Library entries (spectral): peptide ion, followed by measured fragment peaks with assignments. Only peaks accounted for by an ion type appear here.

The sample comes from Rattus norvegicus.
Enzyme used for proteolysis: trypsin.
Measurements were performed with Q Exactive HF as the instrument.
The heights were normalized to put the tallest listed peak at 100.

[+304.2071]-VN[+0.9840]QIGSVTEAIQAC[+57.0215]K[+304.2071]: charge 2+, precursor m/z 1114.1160
305.215 18 whole tag
376.288 17 a1
404.283 48 b1
451.320 25 y1
519.310 100 b2
611.351 33 y2
647.369 33 b3
682.388 41 y3
732.458 7 a4
760.453 22 b4
792.437 4 y4-H2O
793.420 11 y4-NH3
810.447 46 y4
817.474 8 b5
886.495 5 b6-H2O
904.507 13 b6
923.531 21 y5
975.581 4 a7
985.564 7 b7-H2O
994.568 24 y6
1003.575 15 b7
1105.112 9 parent-H2O^2
1123.611 14 y7
1224.659 28 y8
1233.666 18 b9
1304.703 26 b10
1323.727 7 y9
1410.761 7 y10
1417.788 20 b11
1467.782 25 y11
1545.845 12 b12
1580.864 13 y12
1616.885 7 b13
1690.913 4 y13-H2O
1691.898 11 y13-NH3
1708.924 31 y13
1776.914 4 b14
1823.950 18 y14
Confidence: confident, 99%

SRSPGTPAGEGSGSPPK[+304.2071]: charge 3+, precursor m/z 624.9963
112.087 3 imm R-NH3
141.102 3 internal-PA-CO
145.061 4 internal-GS
169.097 4 internal-PA
187.071 3 internal-GE
226.118 4 internal-PAG
244.092 2 internal-GEG
244.140 2 b2
305.214 5 whole tag
331.172 3 b3
355.161 4 internal-PAGE
451.319 23 y1
470.727 2 b10^2
485.245 2 b5
548.372 88 y2
558.300 7 a6
568.284 5 b6-H2O
586.293 21 b6
645.424 100 y3
726.392 5 a8
732.456 3 y4
754.384 14 b8
789.477 2 y5
811.404 9 b9
912.454 4 a10
940.447 10 b10
997.467 8 b11
1056.507 3 a12
1084.506 2 b12
1113.530 3 a13
1141.521 6 b13
1200.558 28 a14
1210.545 7 b14-H2O
1228.555 17 b14
Confidence: confident, 99%